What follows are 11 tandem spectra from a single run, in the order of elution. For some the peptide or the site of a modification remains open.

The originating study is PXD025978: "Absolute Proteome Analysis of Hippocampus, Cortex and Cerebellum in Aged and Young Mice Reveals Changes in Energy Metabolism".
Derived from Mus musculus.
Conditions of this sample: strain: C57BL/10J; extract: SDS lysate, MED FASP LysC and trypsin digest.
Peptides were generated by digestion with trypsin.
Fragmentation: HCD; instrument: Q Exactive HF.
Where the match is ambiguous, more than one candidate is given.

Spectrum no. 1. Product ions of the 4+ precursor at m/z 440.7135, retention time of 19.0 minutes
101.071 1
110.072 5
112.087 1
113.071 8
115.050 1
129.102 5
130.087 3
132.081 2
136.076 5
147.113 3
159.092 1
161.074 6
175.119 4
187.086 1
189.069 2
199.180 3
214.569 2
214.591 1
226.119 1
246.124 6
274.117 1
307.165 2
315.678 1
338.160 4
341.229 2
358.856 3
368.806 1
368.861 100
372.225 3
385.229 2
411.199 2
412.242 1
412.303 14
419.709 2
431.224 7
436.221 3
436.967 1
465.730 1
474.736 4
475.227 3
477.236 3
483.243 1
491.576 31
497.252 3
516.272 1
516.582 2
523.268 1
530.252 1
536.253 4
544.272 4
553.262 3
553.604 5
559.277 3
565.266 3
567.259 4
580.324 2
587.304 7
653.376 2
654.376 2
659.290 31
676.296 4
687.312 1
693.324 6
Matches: no reliable match

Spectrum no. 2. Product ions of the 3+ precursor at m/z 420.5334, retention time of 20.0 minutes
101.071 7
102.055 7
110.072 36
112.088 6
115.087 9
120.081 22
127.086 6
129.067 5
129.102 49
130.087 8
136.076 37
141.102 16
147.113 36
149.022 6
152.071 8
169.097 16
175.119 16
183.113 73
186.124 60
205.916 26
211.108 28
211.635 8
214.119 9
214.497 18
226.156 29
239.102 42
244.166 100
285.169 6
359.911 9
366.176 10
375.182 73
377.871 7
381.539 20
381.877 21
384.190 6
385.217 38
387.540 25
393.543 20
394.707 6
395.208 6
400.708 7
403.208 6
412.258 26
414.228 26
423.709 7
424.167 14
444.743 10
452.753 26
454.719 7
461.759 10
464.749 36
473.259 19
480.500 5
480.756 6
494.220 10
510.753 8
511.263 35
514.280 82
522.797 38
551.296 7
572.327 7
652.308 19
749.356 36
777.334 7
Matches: no reliable match

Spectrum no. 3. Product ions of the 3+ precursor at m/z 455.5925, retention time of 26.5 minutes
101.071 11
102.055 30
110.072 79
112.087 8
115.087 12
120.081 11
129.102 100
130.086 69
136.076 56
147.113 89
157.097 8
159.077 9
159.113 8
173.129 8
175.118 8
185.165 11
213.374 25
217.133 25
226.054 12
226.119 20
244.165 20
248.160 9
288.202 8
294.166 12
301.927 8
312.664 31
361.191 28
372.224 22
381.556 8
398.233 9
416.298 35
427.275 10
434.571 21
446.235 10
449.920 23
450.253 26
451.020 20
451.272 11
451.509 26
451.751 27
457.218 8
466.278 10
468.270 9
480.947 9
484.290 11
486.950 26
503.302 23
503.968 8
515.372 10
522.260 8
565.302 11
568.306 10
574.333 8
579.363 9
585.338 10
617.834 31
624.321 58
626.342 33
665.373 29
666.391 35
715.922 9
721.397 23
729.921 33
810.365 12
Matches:
#1 LVRDTNSIRYK | probable
Formula: C59H101N19O18
Precursor mass error: -1.1 ppm
Source protein: Gem-associated protein 5 (Gemin5, Q8BX17)
Ions assigned:
101.071 11 ?
102.055 30 ?
110.072 79 ?
112.087 8 immonium R-17
115.087 12 ?
120.081 11 ?
129.102 100 y1-18
130.086 69 y1-17
136.076 56 immonium Y
147.113 89 y1
157.097 8 ?
159.077 9 ?
159.113 8 ?
173.129 8 ?
175.118 8 ?
185.165 11 a2
213.374 25 ?
217.133 25 ?
226.054 12 ?
226.119 20 ?
244.165 20 ?
248.160 9 ?
288.202 8 ?
294.166 12 ?
301.927 8 ?
312.664 31 ?
361.191 28 ?
372.224 22 ?
381.556 8 ?
398.233 9 ?
416.298 35 ?
427.275 10 ?
434.571 21 ?
446.235 10 ?
449.920 23 precursor-17^3
450.253 26 b8^2
451.020 20 ?
451.272 11 ?
451.509 26 ?
451.751 27 ?
457.218 8 ?
466.278 10 y3
468.270 9 ?
480.947 9 ?
484.290 11 b4
486.950 26 ?
503.302 23 ?
503.968 8 ?
515.372 10 ?
522.260 8 ?
565.302 11 ?
568.306 10 b5-17
574.333 8 ?
579.363 9 y4
585.338 10 b5
617.834 31 y10-17^2
624.321 58 ?
626.342 33 y10^2
665.373 29 ?
666.391 35 y5
715.922 9 ?
721.397 23 ?
729.921 33 ?
810.365 12 ?

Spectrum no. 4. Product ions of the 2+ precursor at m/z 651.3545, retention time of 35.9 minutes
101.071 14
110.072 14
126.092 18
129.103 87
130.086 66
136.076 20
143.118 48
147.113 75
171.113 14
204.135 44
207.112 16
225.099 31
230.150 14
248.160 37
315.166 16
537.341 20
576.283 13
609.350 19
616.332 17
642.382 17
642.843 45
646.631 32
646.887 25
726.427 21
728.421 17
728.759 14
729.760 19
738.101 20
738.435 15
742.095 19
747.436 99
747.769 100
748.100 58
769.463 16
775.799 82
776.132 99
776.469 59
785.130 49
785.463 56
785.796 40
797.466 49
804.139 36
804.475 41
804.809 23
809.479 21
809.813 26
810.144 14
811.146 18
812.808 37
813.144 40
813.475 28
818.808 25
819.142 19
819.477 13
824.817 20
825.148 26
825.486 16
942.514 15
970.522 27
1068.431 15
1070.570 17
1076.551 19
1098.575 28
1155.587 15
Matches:
#1 KPNKGGKEMQGK | uncertain
Ions assigned:
101.071 14 immonium Q
110.072 14 ?
126.092 18 ?
129.103 87 y1-18
130.086 66 y1-17
136.076 20 ?
143.118 48 ?
147.113 75 y1
171.113 14 ?
204.135 44 y2
207.112 16 ?
225.099 31 ?
230.150 14 ?
248.160 37 ?
315.166 16 y3-17
537.341 20 ?
576.283 13 ?
609.350 19 ?
616.332 17 ?
642.382 17 ?
642.843 45 precursor-17^2
646.631 32 ?
646.887 25 ?
726.427 21 ?
728.421 17 ?
728.759 14 ?
729.760 19 ?
738.101 20 ?
738.435 15 ?
742.095 19 ?
747.436 99 ?
747.769 100 ?
748.100 58 ?
769.463 16 ?
775.799 82 ?
776.132 99 ?
776.469 59 ?
785.130 49 ?
785.463 56 ?
785.796 40 ?
797.466 49 ?
804.139 36 ?
804.475 41 ?
804.809 23 ?
809.479 21 ?
809.813 26 ?
810.144 14 ?
811.146 18 ?
812.808 37 ?
813.144 40 ?
813.475 28 ?
818.808 25 ?
819.142 19 ?
819.477 13 ?
824.817 20 ?
825.148 26 ?
825.486 16 ?
942.514 15 a9
970.522 27 b9
1068.431 15 ?
1070.570 17 ?
1076.551 19 y10
1098.575 28 b10
1155.587 15 b11

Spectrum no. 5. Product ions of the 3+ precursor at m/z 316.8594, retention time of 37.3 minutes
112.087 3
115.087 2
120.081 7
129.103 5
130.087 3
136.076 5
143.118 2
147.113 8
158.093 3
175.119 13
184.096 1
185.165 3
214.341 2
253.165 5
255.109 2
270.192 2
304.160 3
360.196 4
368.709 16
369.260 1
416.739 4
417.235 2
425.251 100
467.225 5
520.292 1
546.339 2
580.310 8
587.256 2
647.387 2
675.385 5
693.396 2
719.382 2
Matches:
#1 VLRLYER | secure
Formula: C43H73N13O11
Precursor mass error: +1.2 ppm
Source protein: Formin-like protein 2 (Fmnl2, A2APV2)
Ions assigned:
112.087 3 immonium R-17
115.087 2 ?
120.081 7 ?
129.103 5 ?
130.087 3 ?
136.076 5 immonium Y
143.118 2 ?
147.113 8 ?
158.093 3 y1-17
175.119 13 y1
184.096 1 ?
185.165 3 a2
214.341 2 ?
253.165 5 ?
255.109 2 ?
270.192 2 int. LR
304.160 3 y2
360.196 4 y5-17^2
368.709 16 y5^2
369.260 1 b3
416.739 4 y6-17^2
417.235 2 ?
425.251 100 y6^2
467.225 5 y3
520.292 1 ?
546.339 2 int. LRLY
580.310 8 y4
587.256 2 ?
647.387 2 ?
675.385 5 ?
693.396 2 ?
719.382 2 y5-17

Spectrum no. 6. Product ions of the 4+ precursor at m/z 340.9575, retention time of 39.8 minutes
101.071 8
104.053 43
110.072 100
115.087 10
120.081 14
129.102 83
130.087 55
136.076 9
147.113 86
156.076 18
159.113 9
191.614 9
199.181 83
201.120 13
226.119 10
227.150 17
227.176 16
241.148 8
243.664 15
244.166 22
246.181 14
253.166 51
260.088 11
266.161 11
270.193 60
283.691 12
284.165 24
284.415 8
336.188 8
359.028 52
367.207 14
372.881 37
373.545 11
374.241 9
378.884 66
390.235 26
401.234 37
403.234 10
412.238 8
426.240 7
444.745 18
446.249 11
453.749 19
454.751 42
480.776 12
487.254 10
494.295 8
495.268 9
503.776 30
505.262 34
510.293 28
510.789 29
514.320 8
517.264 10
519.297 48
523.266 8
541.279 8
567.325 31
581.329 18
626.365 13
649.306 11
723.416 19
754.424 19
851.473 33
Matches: none found

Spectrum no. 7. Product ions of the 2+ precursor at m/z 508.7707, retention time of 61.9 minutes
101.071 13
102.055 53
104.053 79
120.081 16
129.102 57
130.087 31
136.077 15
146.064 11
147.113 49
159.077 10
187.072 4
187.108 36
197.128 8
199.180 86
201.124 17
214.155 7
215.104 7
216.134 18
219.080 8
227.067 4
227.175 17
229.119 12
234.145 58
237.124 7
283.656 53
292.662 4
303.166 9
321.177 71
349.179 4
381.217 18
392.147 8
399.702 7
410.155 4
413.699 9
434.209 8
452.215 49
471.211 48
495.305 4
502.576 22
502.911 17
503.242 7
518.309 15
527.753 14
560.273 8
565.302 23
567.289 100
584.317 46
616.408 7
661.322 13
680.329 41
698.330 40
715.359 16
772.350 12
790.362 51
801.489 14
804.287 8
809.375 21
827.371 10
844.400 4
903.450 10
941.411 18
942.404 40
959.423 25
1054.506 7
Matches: none found

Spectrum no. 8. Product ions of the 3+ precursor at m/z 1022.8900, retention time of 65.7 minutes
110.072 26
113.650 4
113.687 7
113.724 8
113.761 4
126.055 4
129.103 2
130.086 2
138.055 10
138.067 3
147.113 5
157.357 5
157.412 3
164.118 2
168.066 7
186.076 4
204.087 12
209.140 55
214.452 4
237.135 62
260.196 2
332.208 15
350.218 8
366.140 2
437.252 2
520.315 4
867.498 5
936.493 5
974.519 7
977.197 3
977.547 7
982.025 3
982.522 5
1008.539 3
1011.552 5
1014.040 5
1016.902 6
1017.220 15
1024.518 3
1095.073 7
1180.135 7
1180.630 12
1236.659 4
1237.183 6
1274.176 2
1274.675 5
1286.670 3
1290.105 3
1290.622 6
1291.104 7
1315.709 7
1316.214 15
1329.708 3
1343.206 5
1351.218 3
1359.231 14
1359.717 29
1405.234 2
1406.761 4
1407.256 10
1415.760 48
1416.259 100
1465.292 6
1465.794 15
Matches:
#1 HVLSGTLGIPEHTYRSRVTLSNQPYIK | probable
Formula: C137H220N40O40
Precursor mass error: +2.3 ppm
Source protein: Thy-1 membrane glycoprotein (Thy1, P01831)
Ions assigned:
110.072 26 immonium H
113.650 4 ?
113.687 7 ?
113.724 8 ?
113.761 4 ?
126.055 4 ?
129.103 2 y1-18
130.086 2 y1-17
138.055 10 ?
138.067 3 ?
147.113 5 y1
157.357 5 ?
157.412 3 ?
164.118 2 ?
168.066 7 ?
186.076 4 ?
204.087 12 ?
209.140 55 a2
214.452 4 ?
237.135 62 b2
260.196 2 y2
332.208 15 b3-18
350.218 8 b3
366.140 2 ?
437.252 2 b4
520.315 4 y4
867.498 5 ?
936.493 5 ?
974.519 7 ?
977.197 3 y26^3
977.547 7 ?
982.025 3 y16^2
982.522 5 y16^2 isotope
1008.539 3 ?
1011.552 5 ?
1014.040 5 ?
1016.902 6 precursor-18^3
1017.220 15 precursor-17^3
1024.518 3 ?
1095.073 7 y18^2
1180.135 7 y20^2
1180.630 12 y20^2 isotope
1236.659 4 y21^2
1237.183 6 ?
1274.176 2 b23^2
1274.675 5 b23^2 isotope
1286.670 3 ?
1290.105 3 ?
1290.622 6 ?
1291.104 7 ?
1315.709 7 y23^2
1316.214 15 y23^2 isotope
1329.708 3 ?
1343.206 5 ?
1351.218 3 ?
1359.231 14 y24^2
1359.717 29 ?
1405.234 2 ?
1406.761 4 y25-18^2
1407.256 10 y25-17^2
1415.760 48 y25^2
1416.259 100 y25^2 isotope
1465.292 6 y26^2
1465.794 15 y26^2 isotope

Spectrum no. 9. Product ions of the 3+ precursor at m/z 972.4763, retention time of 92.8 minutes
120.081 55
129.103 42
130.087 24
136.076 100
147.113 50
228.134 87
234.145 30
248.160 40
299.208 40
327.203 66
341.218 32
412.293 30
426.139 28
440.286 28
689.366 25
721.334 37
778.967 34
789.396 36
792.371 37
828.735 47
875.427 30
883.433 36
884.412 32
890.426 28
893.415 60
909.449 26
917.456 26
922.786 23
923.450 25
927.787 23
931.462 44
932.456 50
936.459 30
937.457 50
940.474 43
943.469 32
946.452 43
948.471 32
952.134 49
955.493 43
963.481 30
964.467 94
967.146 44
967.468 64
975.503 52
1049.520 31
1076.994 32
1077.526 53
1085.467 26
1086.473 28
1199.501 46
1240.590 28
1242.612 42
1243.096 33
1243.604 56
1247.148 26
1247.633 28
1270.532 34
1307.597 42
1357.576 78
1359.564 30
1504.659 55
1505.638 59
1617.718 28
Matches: unknown
Seems to contain ions of: GGLVLFSANSNSSCMELSK (2+, m/z 972.47): 147.113 -> y1 | 228.134 -> b3 | 234.145 -> y2 | 327.203 -> b4 | 440.286 -> b5 | 1085.467 -> y10 | 1199.501 -> y11 | 1270.532 -> y12 | 1357.576 -> y13 | 1617.718 -> y15

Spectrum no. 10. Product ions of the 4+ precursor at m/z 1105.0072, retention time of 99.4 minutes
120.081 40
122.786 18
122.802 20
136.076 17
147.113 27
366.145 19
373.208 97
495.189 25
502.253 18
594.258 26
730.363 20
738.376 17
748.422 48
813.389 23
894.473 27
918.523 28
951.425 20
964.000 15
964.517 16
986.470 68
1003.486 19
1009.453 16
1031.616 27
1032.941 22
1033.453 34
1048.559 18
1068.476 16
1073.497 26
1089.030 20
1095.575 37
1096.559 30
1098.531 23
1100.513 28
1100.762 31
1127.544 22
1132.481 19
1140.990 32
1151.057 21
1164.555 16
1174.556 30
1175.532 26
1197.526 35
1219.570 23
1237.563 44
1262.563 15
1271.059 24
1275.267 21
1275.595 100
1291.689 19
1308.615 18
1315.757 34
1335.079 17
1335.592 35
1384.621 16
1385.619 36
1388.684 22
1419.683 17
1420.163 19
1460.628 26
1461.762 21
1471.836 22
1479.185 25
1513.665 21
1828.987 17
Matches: no confident match

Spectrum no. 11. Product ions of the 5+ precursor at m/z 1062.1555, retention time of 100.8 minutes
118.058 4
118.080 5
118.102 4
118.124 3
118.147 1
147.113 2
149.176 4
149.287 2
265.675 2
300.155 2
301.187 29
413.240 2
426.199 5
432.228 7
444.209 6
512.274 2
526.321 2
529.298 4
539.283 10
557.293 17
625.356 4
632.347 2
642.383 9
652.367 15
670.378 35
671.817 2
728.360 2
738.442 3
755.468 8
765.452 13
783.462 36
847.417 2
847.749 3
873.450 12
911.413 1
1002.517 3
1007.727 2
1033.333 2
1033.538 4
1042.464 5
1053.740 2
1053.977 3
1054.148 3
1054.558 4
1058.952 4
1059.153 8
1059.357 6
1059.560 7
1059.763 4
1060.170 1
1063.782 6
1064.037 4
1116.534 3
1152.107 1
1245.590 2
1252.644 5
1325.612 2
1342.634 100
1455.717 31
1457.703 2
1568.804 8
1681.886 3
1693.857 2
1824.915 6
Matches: unidentified
Seems to contain ions of: SGLGELILPENEPGSSIMPGK (2+, m/z 1063.05): 147.113 -> y1 | 301.187 -> y3 | 432.228 -> y4 | 444.209 -> b5 | 557.293 -> b6 | 632.347 -> y6 | 670.378 -> b7 | 783.462 -> b8 | 873.450 -> y9 | 1116.534 -> y11 | 1252.644 -> b12 | 1342.634 -> y13 | 1455.717 -> y14 | 1568.804 -> y15 | 1681.886 -> y16 | 1693.857 -> b17 | 1824.915 -> b18